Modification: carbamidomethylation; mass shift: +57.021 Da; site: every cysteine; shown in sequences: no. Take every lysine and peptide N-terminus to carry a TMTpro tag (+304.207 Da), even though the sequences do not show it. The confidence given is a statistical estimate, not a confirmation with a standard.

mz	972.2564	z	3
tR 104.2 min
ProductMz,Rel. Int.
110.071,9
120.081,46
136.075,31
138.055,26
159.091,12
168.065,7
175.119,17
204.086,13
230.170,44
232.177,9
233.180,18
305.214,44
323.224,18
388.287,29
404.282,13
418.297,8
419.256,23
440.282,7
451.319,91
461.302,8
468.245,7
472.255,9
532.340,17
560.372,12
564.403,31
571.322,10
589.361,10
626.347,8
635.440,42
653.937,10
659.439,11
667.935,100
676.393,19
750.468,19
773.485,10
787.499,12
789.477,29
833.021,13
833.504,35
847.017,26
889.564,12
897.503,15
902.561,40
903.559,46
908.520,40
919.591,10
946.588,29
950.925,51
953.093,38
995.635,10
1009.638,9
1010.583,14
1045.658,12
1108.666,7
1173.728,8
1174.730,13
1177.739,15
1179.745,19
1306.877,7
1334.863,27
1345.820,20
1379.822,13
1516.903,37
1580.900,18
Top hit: NLGSLLKPGGFLVIM[Oxidation]DALK [99%]
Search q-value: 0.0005; Source protein: Nicotinamide N-methyltransferase (NNMT, P40261); Residues: 182-200; Neutral mass: 2913.747 Da; Order not shown by the fragments: P8-G10
Peak labels: 120.081 = immonium F, 305.214 = tag ion, 419.256 = b1, 451.319 = y1, 472.255 = int(PGGFL), 532.340 = b2, 564.403 = y2, 571.322 = int(PGGFLV), 589.361 = b3, 635.440 = y3, 667.935 = b7(2+), 676.393 = b4, 750.468 = y4, 773.485 = b10(2+), 789.477 = b5, 833.504 = y5-64, 847.017 = b11(2+), 897.503 = y5, 902.561 = b6, 903.559 = b12(2+), 946.588 = y6-64, 950.925 = parent-64(3+), 953.093 = b13(2+), 1009.638 = b14(2+), 1010.583 = y6, 1045.658 = y7-64, 1334.863 = b7, 1516.903 = y12-64, 1580.900 = y12

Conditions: The sample originates from Homo sapiens. Cleaved with trypsin. These are HCD spectra acquired on Orbitrap Exploris 480.